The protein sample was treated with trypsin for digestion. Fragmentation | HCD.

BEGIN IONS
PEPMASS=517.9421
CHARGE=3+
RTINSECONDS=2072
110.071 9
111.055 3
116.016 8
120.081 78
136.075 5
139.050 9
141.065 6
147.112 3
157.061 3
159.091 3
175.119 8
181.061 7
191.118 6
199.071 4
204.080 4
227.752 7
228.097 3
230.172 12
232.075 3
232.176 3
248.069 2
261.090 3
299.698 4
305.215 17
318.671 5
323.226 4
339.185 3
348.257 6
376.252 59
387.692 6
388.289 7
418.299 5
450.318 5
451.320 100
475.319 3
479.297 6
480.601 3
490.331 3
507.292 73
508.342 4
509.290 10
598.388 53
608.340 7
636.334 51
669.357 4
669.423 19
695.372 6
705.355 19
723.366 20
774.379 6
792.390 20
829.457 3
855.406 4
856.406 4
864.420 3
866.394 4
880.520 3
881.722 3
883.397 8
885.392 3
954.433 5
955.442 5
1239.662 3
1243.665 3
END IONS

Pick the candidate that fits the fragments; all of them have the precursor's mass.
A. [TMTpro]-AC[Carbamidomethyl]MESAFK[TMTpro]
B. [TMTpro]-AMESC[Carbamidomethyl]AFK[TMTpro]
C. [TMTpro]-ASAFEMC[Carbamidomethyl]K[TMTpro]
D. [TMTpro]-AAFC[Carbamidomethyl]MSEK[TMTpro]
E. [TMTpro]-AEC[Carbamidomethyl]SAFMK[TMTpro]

B, namely [TMTpro]-AMESC[Carbamidomethyl]AFK[TMTpro]. Matched b and y ions by option: 7 for A, 11 for B, 2 for C, 2 for D and 2 for E.

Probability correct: 0.99
Explained peaks: y1 at 451.320, immonium F at 120.081, b2 at 507.292, b1 at 376.252, y2 at 598.388, b3 at 636.334, b4 at 723.366, b4-H2O at 705.355, y3 at 669.423, cleaved tag at 305.215, b5 at 883.397, a3 at 608.340, a2 at 479.297, a1 at 348.257, a4 at 695.372, b6 13C at 955.442, b6 at 954.433, internal C[Carbamidomethyl]A-CO at 204.080, a5 13C at 856.406, y2^2 at 299.698, a5 at 855.406, internal C[Carbamidomethyl]A at 232.075, internal ME at 261.090, y4 at 829.457, internal SC[Carbamidomethyl] at 248.069